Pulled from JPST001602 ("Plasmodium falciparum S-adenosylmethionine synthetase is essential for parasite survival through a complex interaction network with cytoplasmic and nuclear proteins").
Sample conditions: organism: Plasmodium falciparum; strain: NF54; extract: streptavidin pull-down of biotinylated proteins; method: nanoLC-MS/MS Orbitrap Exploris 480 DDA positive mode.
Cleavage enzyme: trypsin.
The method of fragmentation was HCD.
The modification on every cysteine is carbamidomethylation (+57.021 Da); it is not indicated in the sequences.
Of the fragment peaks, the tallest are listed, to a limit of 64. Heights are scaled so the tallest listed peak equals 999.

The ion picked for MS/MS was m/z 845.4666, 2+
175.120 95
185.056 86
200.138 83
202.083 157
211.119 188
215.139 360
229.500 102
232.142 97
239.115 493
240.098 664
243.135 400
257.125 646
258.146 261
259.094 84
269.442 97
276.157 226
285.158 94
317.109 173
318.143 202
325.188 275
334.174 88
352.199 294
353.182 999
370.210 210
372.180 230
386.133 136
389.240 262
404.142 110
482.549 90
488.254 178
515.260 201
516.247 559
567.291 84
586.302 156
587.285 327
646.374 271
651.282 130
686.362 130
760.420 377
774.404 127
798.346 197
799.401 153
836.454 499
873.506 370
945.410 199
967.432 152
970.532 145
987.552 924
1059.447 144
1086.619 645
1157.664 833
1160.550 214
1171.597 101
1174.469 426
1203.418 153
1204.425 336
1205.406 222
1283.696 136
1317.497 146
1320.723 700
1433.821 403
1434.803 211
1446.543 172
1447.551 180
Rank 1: QQLYAVNLNGSIIEK
How sure: very strong, 99%
Molecular formula: C75H124N20O24 | Precursor mass error: +5.3 ppm | Backbone bonds with an ion: 10 of 14 | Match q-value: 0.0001
Fragment annotation:
y2: 276.157
y3: 389.240
y6: 646.374
y7: 760.420
y8: 873.506
y9: 987.552
y10: 1086.619
y11: 1157.664
y12: 1320.723
y13: 1433.821
b2: 257.125
b3: 370.210
y2-H2O: 258.146
y9-NH3: 970.532
b2-H2O: 239.115
b2-NH3: 240.098
b3-H2O: 352.199
b3-NH3: 353.182
b4-H2O: 515.260
b4-NH3: 516.247
b5-H2O: 586.302
b5-NH3: 587.285
b6-NH3: 686.362
b7-H2O: 799.401
b11-NH3: 1171.597
b12-H2O: 1283.696
p-H2O^2: 836.454
int IE-CO: 215.139
int IE: 243.135
int AVN: 285.158